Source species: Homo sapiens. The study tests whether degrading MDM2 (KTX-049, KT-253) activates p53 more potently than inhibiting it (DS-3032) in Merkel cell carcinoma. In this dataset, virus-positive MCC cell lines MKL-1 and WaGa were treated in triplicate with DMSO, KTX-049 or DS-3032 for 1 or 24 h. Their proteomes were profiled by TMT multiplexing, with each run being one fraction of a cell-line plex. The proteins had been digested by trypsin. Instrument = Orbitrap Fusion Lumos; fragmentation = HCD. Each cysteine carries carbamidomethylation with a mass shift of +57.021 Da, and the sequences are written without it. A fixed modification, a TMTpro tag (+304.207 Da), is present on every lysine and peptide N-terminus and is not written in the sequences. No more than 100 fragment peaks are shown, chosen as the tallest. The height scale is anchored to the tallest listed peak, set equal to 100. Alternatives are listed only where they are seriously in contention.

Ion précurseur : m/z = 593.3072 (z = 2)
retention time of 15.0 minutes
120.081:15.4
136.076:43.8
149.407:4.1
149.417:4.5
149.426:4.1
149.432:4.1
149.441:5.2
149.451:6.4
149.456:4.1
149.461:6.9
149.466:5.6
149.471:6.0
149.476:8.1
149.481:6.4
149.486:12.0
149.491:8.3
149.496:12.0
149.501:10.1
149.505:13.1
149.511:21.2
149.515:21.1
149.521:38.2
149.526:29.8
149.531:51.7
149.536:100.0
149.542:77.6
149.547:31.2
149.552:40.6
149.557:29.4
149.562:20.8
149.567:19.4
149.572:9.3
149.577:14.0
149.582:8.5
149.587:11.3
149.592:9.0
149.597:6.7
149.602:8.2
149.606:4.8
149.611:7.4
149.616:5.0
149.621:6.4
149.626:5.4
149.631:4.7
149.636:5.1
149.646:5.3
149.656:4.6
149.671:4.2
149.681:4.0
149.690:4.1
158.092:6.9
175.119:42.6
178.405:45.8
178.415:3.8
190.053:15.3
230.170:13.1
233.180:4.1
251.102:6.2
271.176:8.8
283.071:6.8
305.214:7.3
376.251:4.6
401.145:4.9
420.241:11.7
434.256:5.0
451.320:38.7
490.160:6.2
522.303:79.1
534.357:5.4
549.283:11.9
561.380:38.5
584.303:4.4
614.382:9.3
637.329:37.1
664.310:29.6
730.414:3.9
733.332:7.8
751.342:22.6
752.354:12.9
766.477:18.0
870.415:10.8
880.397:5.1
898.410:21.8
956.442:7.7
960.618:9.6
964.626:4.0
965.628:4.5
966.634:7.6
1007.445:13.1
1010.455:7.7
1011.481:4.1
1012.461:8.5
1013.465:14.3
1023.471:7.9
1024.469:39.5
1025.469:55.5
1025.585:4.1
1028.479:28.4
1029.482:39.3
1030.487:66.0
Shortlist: {"EDDSFLR": "secure, 99%"}
PTMs: only the fixed ones
Chemical formula: C45[13C]7H81N11[15N]2O18
Precursor mass error: +0.0 ppm
Intensity explained: 20%
Cleavages seen: 6 of 6
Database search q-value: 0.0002
Protein match: DNA-directed RNA polymerase I subunit RPA2 (POLR1B, Q9H9Y6)
Protein positions: 273-279
Organism: Homo sapiens
Interpreted peaks:
immonium F 120.081
y1-NH3 158.092
y1 175.119
y2-NH3 271.176
cleaved tag 305.214
b1 434.256
y4 522.303
b2 549.283
parent-H2O++ 584.303
y5 637.329
b3 664.310
b4-H2O 733.332
b4 751.342
y6 752.354
a5 870.415
b5-H2O 880.397
b5 898.410